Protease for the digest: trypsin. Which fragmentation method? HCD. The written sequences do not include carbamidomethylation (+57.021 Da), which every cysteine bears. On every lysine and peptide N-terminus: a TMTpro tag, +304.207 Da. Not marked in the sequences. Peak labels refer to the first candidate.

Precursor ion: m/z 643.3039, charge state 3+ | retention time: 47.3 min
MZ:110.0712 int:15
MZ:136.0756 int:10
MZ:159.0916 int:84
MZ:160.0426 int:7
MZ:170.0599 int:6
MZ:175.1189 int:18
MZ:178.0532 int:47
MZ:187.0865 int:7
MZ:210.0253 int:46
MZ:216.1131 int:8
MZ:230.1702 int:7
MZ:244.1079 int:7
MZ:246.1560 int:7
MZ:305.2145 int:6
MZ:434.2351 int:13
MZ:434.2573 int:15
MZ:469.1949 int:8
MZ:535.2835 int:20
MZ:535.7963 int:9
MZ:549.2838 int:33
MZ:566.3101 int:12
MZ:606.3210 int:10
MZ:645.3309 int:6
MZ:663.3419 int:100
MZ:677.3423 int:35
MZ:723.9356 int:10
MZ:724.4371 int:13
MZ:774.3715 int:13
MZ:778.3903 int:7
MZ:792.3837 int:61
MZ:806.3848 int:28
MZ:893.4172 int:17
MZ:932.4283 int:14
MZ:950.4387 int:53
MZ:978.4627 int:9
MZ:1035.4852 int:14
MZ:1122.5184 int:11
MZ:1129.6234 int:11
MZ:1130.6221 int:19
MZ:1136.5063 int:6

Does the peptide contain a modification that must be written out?
No modification to report.

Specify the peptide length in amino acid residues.
It contains 15 residues.

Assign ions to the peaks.
m/z 175.1189: y1+
m/z 434.2351: y4+
m/z 535.2835: y5+
m/z 606.3210: y6+
m/z 663.3419: y7+
m/z 792.3837: y8+
m/z 978.4627: y9+
m/z 1035.4852: y10+
m/z 1122.5184: y11+
m/z 434.2573: b1+
m/z 549.2838: b2+
m/z 677.3423: b3+
m/z 806.3848: b4+
m/z 893.4172: b5+
m/z 950.4387: b6+
m/z 645.3309: y7-H2O+
m/z 774.3715: y8-H2O+
m/z 932.4283: b6-H2O+
m/z 778.3903: a4+
m/z 216.1131: int. GW-CO
m/z 244.1079: int. GW
m/z 159.0916: immonium W
m/z 305.2145: intact tag

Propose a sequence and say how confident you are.
EDQESGWEGATGTTR [confident, 99%]

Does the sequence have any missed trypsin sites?
The peptide contains none.

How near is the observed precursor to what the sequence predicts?
Computed m/z 643.3033, giving +1.0 ppm error.

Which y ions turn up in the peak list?
y1, y4, y5, y6, y7, y8, y9, y10 and y11.

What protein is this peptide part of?
Proton channel OTOP1 (Otop1, Q80VM9, Mus musculus), residues 503 to 517.